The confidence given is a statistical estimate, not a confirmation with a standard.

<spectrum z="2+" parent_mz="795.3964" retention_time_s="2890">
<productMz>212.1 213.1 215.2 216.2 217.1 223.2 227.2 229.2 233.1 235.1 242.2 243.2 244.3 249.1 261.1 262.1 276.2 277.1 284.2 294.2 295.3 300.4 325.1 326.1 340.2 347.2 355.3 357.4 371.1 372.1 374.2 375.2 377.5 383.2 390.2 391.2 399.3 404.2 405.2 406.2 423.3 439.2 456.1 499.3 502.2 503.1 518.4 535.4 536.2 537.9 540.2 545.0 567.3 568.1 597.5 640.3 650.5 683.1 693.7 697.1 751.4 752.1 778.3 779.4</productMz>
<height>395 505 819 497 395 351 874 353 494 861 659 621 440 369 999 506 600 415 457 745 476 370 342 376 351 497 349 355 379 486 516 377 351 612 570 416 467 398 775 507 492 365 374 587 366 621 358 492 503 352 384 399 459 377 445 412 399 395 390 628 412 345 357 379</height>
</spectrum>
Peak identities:
  235.1 a2
  276.2 y2
  347.2 y3
  751.4 y7
Likeliest peptide: DFQTAYLAGYIAEK
Assignment confidence: 90%
Chemical formula: C74H108N16O23 | Monoisotopic mass: 1588.7773 Da | Protein: Uncharacterized protein YdjG (ydjG, O34434) | Residues: 213-226 | Protein's organism: Bacillus subtilis | Stretches of unproven order: D1-L7, A8-I11, E13-K14

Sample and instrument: The sample was sourced from Bacillus subtilis subsp. subtilis NCIB 3610 = ATCC 6051 = DSM 10. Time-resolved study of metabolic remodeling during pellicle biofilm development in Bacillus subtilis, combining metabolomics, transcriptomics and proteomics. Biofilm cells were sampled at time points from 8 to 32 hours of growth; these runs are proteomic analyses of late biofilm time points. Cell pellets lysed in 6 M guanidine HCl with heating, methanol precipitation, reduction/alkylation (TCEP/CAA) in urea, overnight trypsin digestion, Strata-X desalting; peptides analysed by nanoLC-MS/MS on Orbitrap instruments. The proteins underwent trypsin digestion. Fragmentation was done with HCD. Fragment tolerance: 0.5 m/z.